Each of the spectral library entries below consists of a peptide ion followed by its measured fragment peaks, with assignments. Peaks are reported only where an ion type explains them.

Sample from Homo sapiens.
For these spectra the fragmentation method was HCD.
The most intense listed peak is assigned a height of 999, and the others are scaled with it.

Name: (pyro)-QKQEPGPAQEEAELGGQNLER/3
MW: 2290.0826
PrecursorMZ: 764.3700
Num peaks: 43
155.081 29 int(PG)
175.119 138 y1
183.076 22 int(EA-H2O)
201.087 67 int(EA)
222.123 42 b2-H2O
240.134 100 b2
241.082 59 int(EE-H2O)
258.108 67 int(QE)
259.092 26 int(EE)
297.155 35 int(PAQ)
304.162 84 y2
323.171 57 int(PGPA)
350.184 66 b3-H2O
351.165 82 b3-NH3
368.193 77 b3
387.150 27 int(QEE)
417.244 44 y3
451.231 91 int(PGPAQ)
479.226 133 b4-H2O
480.214 51 b4-NH3
497.236 270 b4
514.261 26 y4-NH3
531.288 128 y4
580.276 63 int(PGPAQE)
594.285 33 b5
626.279 22 int(PAQEEA)
651.306 77 b6
659.349 47 y5
699.341 29 y6-NH3
716.369 306 y6
756.365 82 y7-NH3
773.390 999 y7
819.400 66 b8
886.474 276 y8
897.935 23 y17++
947.457 57 b9
1015.519 87 y9
1017.473 62 y19-H2O++
1076.502 37 b10
1086.548 65 y10
1205.542 39 b11
1276.583 50 b12
1405.619 68 b13
Confidence: confident, 99%

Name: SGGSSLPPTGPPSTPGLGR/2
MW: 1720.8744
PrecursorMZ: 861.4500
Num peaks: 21
202.084 12 b3
232.142 12 y2
271.105 17 b4-H2O
289.115 12 b4
296.163 14 int(PPT)
353.181 11 int(PPTG)
358.137 47 b5-H2O
376.144 11 b5
441.248 12 y9++
461.238 41 y10-NH3++
471.222 95 b6-H2O
489.231 34 b6
499.299 97 y5
568.813 61 y12++
608.331 40 y13-H2O++
617.335 999 y13++
881.485 78 y9
938.510 73 y10
1039.557 35 y11
1136.608 107 y12
1233.665 512 y13
Confidence: confident, 99%

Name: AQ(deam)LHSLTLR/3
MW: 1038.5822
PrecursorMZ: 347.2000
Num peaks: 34
110.072 430 imm H
158.093 47 y1-NH3
173.093 203 a2
173.129 46 int(SL-CO)
175.120 209 y1
183.077 32 b2-H2O
187.145 34 int(LT-CO)
197.129 45 int(LT-H2O)
201.088 53 b2
201.124 18 int(SL)
215.140 98 int(LT)
223.156 82 int(LH-CO)
225.099 59 int(HS)
251.151 281 int(LH)
271.177 40 y2-NH3
288.204 101 y2
302.170 23 int(SLT)
320.173 18 int(LHS-H2O)
338.183 46 int(LHS)
354.712 295 y6-H2O++
363.718 485 y6++
372.225 32 y3-NH3
380.194 42 int(Q(deam)LH)
389.252 252 y3
411.255 91 y7-H2O++
420.260 78 y7++
475.776 207 y8-H2O++
484.325 27 y4-H2O
484.781 29 y8++
502.337 234 y4
571.358 71 y5-H2O
589.369 999 y5
708.412 30 y6-H2O
726.428 187 y6
Confidence: probable, 90%

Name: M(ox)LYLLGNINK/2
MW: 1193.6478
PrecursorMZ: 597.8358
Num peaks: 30
129.103 214 y1-H2O
130.087 115 y1-NH3
136.077 281 imm Y
147.114 125 y1
171.114 60 int(LG)
172.073 84 int(GN)
197.130 248 b2-CH4SO
199.182 125 int(LL-CO)
227.177 81 int(LL)
228.136 56 int(NI)
233.133 999 a2
244.130 99 y2-NH3
249.161 113 int(LY-CO)
261.128 658 b2
261.157 347 y2
277.156 102 int(LY)
285.158 186 int(LGN)
360.194 287 b3-CH4SO
390.243 53 int(LYL)
398.243 92 int(LLGN)
406.180 57 b3-H2O
424.192 594 b3
473.279 61 b4-CH4SO
488.288 88 y4
528.282 62 y5-NH3
545.308 592 y5
641.366 54 y6-NH3
658.392 471 y6
771.479 413 y7
934.542 434 y8
Confidence: confident, 99%